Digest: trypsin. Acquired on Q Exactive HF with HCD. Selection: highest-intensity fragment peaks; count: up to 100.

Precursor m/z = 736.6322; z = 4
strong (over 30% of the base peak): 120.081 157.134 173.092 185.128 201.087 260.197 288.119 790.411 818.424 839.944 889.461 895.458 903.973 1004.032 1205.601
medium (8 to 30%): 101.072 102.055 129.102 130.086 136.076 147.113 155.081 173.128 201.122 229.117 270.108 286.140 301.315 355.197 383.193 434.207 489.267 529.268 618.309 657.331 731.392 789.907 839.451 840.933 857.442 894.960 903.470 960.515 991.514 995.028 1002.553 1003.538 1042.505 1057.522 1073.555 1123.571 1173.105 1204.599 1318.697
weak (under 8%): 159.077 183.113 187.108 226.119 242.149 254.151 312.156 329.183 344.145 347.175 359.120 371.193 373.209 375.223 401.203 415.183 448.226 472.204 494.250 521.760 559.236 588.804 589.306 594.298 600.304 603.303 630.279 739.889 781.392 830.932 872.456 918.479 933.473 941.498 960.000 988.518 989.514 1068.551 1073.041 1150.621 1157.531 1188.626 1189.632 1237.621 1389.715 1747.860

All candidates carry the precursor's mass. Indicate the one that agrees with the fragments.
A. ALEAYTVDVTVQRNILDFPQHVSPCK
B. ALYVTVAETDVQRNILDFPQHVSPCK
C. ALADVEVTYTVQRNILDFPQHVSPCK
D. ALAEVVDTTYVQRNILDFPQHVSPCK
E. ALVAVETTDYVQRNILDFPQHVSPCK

Answer C: ALADVEVTYTVQRNILDFPQHVSPCK.

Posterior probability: 99%
Ion assignments:
- 101.072: Q immonium
- 102.055: E immonium
- 120.081: F immonium
- 129.102: y1-18
- 130.086: y1-17
- 136.076: Y immonium
- 147.113: y1
- 157.134: a2
- 185.128: b2
- 286.140: int(ADV)
- 329.183: int(TVQ)
- 344.145: int(DVE)
- 347.175: y3
- 371.193: b4
- 415.183: int(ADVE)
- 434.207: y4
- 448.226: y8(2+)
- 489.267: int(ILDF)
- 521.760: y9(2+)
- 818.424: y14-18(2+)
- 991.514: y17(2+)
- 1042.505: y9
- 1073.041: y18(2+)
- 1073.555: b19(2+)
- 1123.571: y19(2+)
- 1157.531: y10
- 1173.105: y20(2+)
- 1237.621: y21(2+)